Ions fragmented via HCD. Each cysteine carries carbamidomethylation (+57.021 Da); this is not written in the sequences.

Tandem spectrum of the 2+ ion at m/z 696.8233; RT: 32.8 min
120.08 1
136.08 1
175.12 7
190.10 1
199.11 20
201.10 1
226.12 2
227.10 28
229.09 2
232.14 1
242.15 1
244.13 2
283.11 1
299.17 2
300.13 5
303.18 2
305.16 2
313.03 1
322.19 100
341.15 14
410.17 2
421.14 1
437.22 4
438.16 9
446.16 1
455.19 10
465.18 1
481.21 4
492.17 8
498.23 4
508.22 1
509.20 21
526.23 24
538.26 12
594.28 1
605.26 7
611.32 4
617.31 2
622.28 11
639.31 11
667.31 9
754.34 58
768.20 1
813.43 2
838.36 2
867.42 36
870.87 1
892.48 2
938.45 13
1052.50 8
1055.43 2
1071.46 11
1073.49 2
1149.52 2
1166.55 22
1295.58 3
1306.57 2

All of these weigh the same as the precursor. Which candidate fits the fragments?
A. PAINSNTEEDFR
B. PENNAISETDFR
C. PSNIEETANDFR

The answer is B.

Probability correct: 0.99
Peak labels: 120.08 is immonium F, 175.12 is y1, 199.11 is a2, 201.10 is int. NN-CO, 227.10 is b2, 229.09 is int. NN, 299.17 is int. NAI, 300.13 is int. NNA, 305.16 is y2-NH3, 322.19 is y2, 341.15 is b3, 437.22 is y3, 438.16 is b4-NH3, 455.19 is b4, 498.23 is a5, 509.20 is b5-NH3, 526.23 is b5, 538.26 is y4, 611.32 is a6, 622.28 is b6-NH3, 639.31 is b6, 667.31 is y5, 754.34 is y6, 838.36 is b8-NH3, 867.42 is y7, 938.45 is y8, 1052.50 is y9, 1071.46 is b10, 1149.52 is y10-NH3, 1166.55 is y10, 1295.58 is y11